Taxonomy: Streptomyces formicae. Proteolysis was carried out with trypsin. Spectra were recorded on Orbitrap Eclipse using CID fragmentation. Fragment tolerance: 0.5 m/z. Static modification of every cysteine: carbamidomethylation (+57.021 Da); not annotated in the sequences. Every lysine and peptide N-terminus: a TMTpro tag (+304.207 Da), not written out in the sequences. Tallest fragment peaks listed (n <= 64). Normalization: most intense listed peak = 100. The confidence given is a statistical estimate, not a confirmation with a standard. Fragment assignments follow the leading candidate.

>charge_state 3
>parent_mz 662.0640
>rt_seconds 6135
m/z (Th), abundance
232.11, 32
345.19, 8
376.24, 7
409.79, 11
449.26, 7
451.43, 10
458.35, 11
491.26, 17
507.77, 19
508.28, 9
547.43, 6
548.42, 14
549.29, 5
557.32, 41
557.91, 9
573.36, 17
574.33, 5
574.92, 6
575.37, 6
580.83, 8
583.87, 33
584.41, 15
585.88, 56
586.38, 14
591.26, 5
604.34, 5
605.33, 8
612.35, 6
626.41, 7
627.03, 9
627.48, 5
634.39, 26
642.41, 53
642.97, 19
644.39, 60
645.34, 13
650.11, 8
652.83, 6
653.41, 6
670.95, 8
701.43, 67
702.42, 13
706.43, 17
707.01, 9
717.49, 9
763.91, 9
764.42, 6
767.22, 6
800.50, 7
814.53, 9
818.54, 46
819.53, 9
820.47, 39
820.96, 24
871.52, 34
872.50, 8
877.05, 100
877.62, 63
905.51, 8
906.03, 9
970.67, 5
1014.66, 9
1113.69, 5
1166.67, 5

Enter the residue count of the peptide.
Residues: 17.

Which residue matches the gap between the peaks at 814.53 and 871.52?
The interval measures 56.99 and matches glycine (G), residue mass 57.02.

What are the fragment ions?
232.11	y2 +GR
345.19	y3 +L
458.35	y4 +L
573.36	y5 +D
644.39	y6 +A
701.43	y7 +G
814.53	y8 +L
871.52	y9 +G
970.67	y10 +V
1166.67	y12 +PV
583.87	y12++
634.39	y13++ +T
604.34	b3 +VAE
717.49	b4 +L
818.54	b5 +T
409.79	b5++
1014.66	b7 +PV
1113.69	b8 +V
557.32	b8++
585.88	b9++ +G
642.41	b10++ +L
670.95	b11++ +G
706.43	b12++ +A
763.91	b13++ +D
820.47	b14++ +L
877.05	b15++ +L
906.03	b16++ +G
626.41	y6-H2O
574.92	y12-H2O++
800.50	b5-H2O
548.42	b8-H2O++
376.24	a1
574.33	y5 13C
645.34	y6 13C
702.42	y7 13C
819.53	b5 13C
872.50	y9 13C

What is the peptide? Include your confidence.
- VAELTPVVGLGADLLGR, probability 99%

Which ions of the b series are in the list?
b3, b4, b5, b7, b8, b9, b10, b11, b12, b13, b14, b15 and b16.

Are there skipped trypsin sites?
No missed cleavages.